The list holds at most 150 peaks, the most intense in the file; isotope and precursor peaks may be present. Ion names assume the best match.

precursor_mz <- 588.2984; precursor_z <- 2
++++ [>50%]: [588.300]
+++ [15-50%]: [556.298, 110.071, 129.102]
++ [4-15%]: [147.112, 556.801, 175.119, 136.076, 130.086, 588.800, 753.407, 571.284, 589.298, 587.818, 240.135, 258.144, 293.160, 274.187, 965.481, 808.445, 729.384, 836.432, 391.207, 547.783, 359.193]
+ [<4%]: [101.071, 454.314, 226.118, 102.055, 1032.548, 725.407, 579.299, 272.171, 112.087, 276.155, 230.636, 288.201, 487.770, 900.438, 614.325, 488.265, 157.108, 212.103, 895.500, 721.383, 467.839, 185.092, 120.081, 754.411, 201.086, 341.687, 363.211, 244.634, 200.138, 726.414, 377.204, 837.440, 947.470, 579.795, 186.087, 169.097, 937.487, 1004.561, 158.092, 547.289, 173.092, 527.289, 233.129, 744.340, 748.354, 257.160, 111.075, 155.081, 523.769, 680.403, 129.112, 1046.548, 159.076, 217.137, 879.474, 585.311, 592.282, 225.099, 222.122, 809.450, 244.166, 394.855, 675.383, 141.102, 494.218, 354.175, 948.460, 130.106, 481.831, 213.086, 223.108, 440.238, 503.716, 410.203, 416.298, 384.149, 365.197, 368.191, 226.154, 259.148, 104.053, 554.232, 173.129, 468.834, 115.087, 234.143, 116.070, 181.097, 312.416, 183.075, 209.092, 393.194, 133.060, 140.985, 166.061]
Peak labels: y1 = 147.112, y2 = 276.155, y7^2 = 393.194, b3 = 391.207, b4 = 488.265, b5 = 585.311, b5^2 = 293.160, b6^2 = 341.687, b7 = 753.407, b7^2 = 377.204, b8 = 900.438, y1-H2O = 129.102, y1-NH3 = 130.086, y2-H2O = 258.144, y3-CH4SO = 359.193, y7-CH4SO = 721.383, b9-CH4SO = 965.481, a1 = 129.112, a3 = 363.211, a7 = 725.407, p-CH4SO^2 = 556.298, p-H2O^2 = 579.299, p^2 = 588.300, immonium E = 102.055, immonium M = 104.053, immonium R-NH3 = 112.087, immonium F = 120.081, y1-H2O 13C = 130.106, y2-H2O 13C = 259.148, p-CH4SO^2 13C = 556.801, p-H2O^2 13C = 579.795, p^2 13C = 588.800, p^2 13C2 = 589.298, a7 13C = 726.414, b7 13C = 754.411
Leading candidate: RFSPPPAM(ox)EK
Est. probability: 0.99
Other possibilities: none in contention
Modified residues: oxidation on M8; Formula: C52H82N14O15S; Mass error: +1.5 ppm; Intensity explained: 56%; Backbone bonds with an ion: 7 of 9; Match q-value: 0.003; Protein match: Pseudouridine-5'-phosphatase (PUDP, Q08623); Protein positions: 161-170; Taxon: Homo sapiens
Probably mixed in: RLLAPEAGSHPQQTQK/3 at m/z 587.65, with b4 = 454.314, b6 = 680.403, y6 = 729.384, b9 = 895.500

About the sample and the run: Taxon: Homo sapiens. Sample details: strain: VCaP; material: prostate cancer cell line. Enzymatic digestion was performed using trypsin. The peptide ions were fragmented by HCD; the mass spectrometer was Q Exactive Plus.